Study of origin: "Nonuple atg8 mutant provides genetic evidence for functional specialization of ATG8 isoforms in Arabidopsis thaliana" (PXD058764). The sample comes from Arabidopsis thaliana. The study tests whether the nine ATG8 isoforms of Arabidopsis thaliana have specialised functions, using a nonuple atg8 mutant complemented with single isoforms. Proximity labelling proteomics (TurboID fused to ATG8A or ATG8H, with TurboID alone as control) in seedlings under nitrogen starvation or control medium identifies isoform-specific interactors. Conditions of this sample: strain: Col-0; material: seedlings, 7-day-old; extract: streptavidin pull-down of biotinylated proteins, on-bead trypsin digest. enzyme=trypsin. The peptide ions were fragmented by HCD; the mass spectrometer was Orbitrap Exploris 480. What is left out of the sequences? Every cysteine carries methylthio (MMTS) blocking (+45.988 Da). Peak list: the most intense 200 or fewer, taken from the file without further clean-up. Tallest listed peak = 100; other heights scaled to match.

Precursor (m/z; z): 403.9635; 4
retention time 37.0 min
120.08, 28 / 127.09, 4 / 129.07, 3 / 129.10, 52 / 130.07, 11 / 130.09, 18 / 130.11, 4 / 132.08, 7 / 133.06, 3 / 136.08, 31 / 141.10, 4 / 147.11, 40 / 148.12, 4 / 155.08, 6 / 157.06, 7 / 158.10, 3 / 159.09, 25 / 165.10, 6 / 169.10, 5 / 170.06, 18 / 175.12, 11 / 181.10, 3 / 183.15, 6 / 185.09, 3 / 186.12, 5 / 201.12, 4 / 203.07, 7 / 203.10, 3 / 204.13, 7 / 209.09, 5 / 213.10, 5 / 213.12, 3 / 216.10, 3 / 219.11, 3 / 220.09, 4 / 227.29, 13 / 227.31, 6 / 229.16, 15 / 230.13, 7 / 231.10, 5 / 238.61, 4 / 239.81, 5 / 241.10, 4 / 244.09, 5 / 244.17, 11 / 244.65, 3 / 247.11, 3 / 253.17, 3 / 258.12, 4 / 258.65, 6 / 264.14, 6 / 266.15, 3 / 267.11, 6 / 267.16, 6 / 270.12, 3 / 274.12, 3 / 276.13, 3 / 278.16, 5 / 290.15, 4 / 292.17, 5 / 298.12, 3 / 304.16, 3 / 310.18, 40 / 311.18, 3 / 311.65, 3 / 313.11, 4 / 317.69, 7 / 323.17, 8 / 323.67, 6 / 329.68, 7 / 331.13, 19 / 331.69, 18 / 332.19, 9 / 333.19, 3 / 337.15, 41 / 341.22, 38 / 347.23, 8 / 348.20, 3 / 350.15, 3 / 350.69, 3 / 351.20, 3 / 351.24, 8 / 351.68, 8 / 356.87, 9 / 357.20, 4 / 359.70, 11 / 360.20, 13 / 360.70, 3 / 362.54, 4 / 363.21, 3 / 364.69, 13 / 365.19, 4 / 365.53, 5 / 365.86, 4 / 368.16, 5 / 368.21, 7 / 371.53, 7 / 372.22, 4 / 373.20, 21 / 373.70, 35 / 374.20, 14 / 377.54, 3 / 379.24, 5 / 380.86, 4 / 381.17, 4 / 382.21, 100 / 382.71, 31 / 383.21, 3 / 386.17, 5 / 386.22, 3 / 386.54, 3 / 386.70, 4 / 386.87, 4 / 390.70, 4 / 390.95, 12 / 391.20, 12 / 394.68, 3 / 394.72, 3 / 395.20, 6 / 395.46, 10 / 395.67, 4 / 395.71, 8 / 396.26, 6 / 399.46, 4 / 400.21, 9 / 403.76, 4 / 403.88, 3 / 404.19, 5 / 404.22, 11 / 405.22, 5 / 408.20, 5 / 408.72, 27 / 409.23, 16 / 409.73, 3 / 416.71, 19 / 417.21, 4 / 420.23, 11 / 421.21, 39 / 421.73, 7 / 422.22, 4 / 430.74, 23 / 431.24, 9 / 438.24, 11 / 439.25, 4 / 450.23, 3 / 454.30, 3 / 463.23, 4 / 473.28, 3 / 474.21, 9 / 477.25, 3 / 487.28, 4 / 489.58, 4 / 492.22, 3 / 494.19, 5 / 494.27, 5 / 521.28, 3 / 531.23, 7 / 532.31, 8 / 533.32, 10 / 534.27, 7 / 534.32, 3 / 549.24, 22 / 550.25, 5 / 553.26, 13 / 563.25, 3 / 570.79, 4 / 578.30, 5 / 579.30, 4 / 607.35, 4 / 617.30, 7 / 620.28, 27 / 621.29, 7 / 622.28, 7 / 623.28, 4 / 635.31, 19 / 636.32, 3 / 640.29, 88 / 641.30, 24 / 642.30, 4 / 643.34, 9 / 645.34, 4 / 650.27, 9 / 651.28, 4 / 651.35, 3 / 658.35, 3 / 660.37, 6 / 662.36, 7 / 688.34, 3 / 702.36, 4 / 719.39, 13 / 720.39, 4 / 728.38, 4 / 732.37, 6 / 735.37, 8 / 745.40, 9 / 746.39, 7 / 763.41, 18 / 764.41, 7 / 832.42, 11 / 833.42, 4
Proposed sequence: KGPLHETPISDQYK, probability 0.99
Theoretical neutral mass: 1611.8257 Da
Error: -0.5 ppm
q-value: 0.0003
Observed mass: 1611.825 Da
What each peak is: b_7^2 = 382.21, y_5 = 640.29, y_1-H2O = 129.10, y_2 = 310.18, y_1 = 147.11, y_3-NH3 = 421.21, b_7-NH3^2 = 373.70, b_7^2 13C = 382.71, immonium Y = 136.08, y_5 13C = 641.30, b_8^2 = 430.74, b_7-H2O^2 = 373.20, internal SDQ = 331.13, y_7-H2O^2 = 416.71, b_6^2 = 331.69, b_7 = 763.41, y_1-NH3 = 130.09, b_7-NH3^2 13C = 374.20, y_4 = 553.26, y_7-H2O = 832.42, y_3 = 438.24, y_3-H2O = 420.23, b_5 = 533.32, b_12-H2O^2 = 643.34, b_8^2 13C = 431.24, b_6^2 13C = 332.19, b_7-H2O = 745.40, b_6-NH3^2 = 323.17, y_6-H2O = 735.37, b_7-NH3 = 746.39, b_8-H2O^2 = 421.73, internal SD = 203.07, b_6 = 662.36, b_7 13C = 764.41, b_6-NH3^2 13C = 323.67, b_4 = 396.26, internal HE = 267.11, internal GP = 155.08, b_5-NH3^2 = 258.65, b_5^2 = 267.16, b_2 = 186.12, b_4-NH3 = 379.24, internal DQ = 244.09, internal PLHET = 578.30, y_2-H2O = 292.17, internal ET = 231.10, b_2-NH3 = 169.10, internal GPLH = 405.22, internal HET = 368.16, internal SDQY = 494.19, y_1-H2O 13C = 130.11, p-H2O^4 = 399.46, internal GP-CO = 127.09, y_7-H2O^2 13C = 417.21, b_9^2 = 487.28, b_13^3 = 489.58, internal IS = 201.12, y_7-H2O 13C = 833.42, y_5 13C2 = 642.30, internal SDQ-H2O = 313.11, b_6-NH3 = 645.34, y_1 13C = 148.12, internal PLHE = 477.25, b_5 13C = 534.32, y_5-H2O^2 = 311.65, b_7^2 13C2 = 383.21, y_2 13C = 311.18, internal DQ-CO = 216.10, b_3-NH3 = 266.15, internal HET-H2O = 350.15, internal ET-CO = 203.10, internal PLH = 348.20